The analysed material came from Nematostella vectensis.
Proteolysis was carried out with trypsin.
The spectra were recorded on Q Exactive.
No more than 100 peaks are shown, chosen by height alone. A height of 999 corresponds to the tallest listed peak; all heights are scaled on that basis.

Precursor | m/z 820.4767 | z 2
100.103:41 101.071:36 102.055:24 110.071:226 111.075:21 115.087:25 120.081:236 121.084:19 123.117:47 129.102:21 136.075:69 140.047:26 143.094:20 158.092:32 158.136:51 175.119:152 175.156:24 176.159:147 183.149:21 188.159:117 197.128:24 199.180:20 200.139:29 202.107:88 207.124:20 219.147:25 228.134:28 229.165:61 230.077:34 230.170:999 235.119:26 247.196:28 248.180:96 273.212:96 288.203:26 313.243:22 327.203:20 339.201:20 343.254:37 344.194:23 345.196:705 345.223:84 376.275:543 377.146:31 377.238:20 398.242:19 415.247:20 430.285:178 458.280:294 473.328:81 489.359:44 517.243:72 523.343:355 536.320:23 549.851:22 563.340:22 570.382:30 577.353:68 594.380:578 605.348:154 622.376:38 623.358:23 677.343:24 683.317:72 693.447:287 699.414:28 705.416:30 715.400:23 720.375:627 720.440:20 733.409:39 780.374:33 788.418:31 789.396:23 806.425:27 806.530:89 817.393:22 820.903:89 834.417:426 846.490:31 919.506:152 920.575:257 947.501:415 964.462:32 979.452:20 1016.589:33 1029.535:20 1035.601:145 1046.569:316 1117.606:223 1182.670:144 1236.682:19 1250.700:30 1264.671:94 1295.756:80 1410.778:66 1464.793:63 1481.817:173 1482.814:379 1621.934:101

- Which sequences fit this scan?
  (+229.16)-DIFDNLVAFK(+229.16)
Confidence: confident

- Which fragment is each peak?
  y1	376.28
y2	523.34
y3	594.38
y4	693.45
y5	806.53
y6	920.58
y7	1035.60
y8	1182.67
y9	1295.76
b1	345.20
b2	458.28
b3	605.35
b4	720.38
b5	834.42
b6	947.50
b7	1046.57
b8	1117.61
b9	1264.67
b5-NH3	817.39
b7-NH3	1029.54
a2	430.29
a3	577.35
a5	806.43
a6	919.51
a9	1236.68
internal NL-CO	200.14
internal NL	228.13
internal DN	230.08
internal NLV	327.20
internal FDN	377.15
internal NLVA	398.24
imm F	120.08
cleaved tag	230.17
imm F iso1	121.08

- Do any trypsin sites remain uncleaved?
  The peptide contains none.